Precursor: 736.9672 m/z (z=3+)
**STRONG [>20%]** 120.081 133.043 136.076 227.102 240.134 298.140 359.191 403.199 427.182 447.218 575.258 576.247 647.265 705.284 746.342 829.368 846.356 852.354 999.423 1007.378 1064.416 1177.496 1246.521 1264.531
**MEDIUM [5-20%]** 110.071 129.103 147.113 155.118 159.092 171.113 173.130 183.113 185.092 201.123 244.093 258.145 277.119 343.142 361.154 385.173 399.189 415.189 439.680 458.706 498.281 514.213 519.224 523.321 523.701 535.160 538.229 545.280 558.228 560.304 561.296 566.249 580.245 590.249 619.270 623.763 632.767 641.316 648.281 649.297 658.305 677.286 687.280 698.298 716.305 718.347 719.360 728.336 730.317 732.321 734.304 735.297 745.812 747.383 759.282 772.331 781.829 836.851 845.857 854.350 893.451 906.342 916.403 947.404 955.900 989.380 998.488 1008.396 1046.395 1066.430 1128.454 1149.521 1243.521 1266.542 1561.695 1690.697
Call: LSC(+57.02)IAMMC(+57.02)NEFFEGC(+57.02)PDK
Assignment confidence: confident, 99%
Modifications: carbamidomethylation on C3, carbamidomethylation on C8 and carbamidomethylation on C15
Formula: C92H141N23O30S5
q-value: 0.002
Organism: Rattus norvegicus
Observed mass: 2207.880 Da
Annotation: [(147.113, "y1"), (359.191, "y3"), (519.224, "y4"), (576.247, "y5"), (705.284, "y6"), (852.354, "y7"), (999.423, "y8"), (1128.454, "y9"), (201.123, "b2"), (361.154, "b3"), (545.280, "b5"), (1690.697, "b14"), (129.103, "y1-H2O"), (558.228, "y5-H2O"), (687.280, "y6-H2O"), (183.113, "b2-H2O"), (343.142, "b3-H2O"), (658.305, "b6-H2O"), (1064.416, "b9-NH3"), (173.130, "a2"), (535.160, "internal MC(+57.02)NE"), (538.229, "internal NEFF"), (120.081, "immonium F"), (133.043, "immonium C(cam)")]

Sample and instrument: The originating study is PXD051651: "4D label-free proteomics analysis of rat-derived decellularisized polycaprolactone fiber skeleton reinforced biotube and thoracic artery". The specimen is from Rattus norvegicus. The enzyme used for digestion was trypsin. Tandem mass spectra were obtained on Orbitrap Fusion by means of HCD fragmentation.